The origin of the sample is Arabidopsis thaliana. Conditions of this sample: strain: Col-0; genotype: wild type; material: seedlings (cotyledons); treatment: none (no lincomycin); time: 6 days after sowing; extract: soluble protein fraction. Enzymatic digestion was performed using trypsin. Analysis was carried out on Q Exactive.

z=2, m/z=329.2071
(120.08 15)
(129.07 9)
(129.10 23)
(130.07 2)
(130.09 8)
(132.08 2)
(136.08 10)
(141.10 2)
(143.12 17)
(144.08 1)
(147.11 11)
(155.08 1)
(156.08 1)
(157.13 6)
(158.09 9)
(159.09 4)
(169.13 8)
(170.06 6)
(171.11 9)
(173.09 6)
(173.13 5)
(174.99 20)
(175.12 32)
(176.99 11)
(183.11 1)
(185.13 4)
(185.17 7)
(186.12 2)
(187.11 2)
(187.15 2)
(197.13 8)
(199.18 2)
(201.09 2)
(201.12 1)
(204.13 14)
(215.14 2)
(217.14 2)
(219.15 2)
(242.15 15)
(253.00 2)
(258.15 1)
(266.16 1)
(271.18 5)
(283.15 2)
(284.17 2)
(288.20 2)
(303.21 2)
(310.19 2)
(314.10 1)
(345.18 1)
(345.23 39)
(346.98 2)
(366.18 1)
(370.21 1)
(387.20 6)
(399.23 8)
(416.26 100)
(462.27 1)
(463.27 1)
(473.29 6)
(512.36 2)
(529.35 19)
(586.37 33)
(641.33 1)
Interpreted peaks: y1 +R 175.12; y2 +L 288.20; y3 +G 345.23; y4 +A 416.26; y5 +L 529.35; y6 +G 586.37; b2 +AG 129.07; b3 +L 242.15; b5 +AG 370.21; y1-NH3 158.09; y2-NH3 271.18; y4-NH3 399.23; internal GL-CO 143.12; internal LA-CO 157.13; internal GL 171.11; internal LA 185.13
Possible identities:
  AGLAGLR 0.99
PTMs: none; Precursor error: +4.1 ppm; Share of listed intensity explained: 58%; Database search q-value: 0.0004; Stretches of unproven order: none